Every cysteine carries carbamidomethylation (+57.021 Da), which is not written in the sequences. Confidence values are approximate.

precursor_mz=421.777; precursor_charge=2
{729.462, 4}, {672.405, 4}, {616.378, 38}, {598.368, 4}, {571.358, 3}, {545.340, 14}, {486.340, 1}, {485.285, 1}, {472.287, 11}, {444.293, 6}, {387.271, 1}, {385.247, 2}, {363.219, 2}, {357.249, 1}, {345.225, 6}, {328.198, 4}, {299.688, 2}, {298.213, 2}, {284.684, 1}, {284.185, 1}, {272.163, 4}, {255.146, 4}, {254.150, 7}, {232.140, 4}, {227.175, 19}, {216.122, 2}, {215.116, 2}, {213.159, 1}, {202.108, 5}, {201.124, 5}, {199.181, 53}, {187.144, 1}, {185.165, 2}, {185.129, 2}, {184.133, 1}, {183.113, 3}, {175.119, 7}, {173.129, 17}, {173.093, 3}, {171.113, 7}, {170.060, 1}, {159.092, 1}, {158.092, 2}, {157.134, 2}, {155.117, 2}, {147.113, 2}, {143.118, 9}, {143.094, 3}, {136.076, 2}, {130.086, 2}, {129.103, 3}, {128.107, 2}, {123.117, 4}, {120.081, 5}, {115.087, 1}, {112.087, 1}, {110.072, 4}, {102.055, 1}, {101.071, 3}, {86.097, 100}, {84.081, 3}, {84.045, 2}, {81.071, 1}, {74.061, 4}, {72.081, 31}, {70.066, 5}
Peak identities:
| m/z | ion |
|---|---|
| 72.081 | immonium V |
| 74.061 | immonium T |
| 86.097 | immonium L/I |
| 112.087 | immonium R-NH3 |
| 143.118 | int(LG-CO) |
| 157.134 | int(LA-CO) |
| 158.092 | y1-NH3 |
| 171.113 | int(LG) |
| 173.093 | int(AT) |
| 173.129 | int(TV-CO) |
| 175.119 | y1 |
| 183.113 | int(TV-H2O) |
| 185.129 | int(LA) |
| 185.165 | int(VL-CO) |
| 199.181 | a2 |
| 201.124 | int(TV) |
| 213.159 | int(VL) |
| 215.116 | y2-NH3 |
| 227.175 | b2 |
| 232.140 | y2 |
| 298.213 | b3 |
| 299.688 | y6-H2O^2 |
| 328.198 | y3-NH3 |
| 345.225 | y3 |
| 385.247 | int(LATV) |
| 444.293 | y4 |
| 545.340 | y5 |
| 598.368 | y6-H2O |
| 616.378 | y6 |
| 729.462 | y7 |
Peptide: LLATVLGR
Est. probability: 0.99
Modifications: none
Chemical formula: C38H71N11O10
Calculated monoisotopic mass: 841.5385 Da
Intensity explained: 78%
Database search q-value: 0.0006
Protein: Multifunctional protein CAD (CAD, P27708)
Protein's organism: Homo sapiens
Precursor neutral mass: 841.539 Da
Order taken from the database: none

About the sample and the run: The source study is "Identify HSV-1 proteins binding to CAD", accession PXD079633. organism=Homo sapiens. Recorded for this sample: strain: HEK293T; material: cell lysate; genotype: overexpression of Flag-tagged CAD; treatment: HSV-1 infection. Digestion was done with trypsin. Acquisition details: instrument Q Exactive, fragmentation HCD.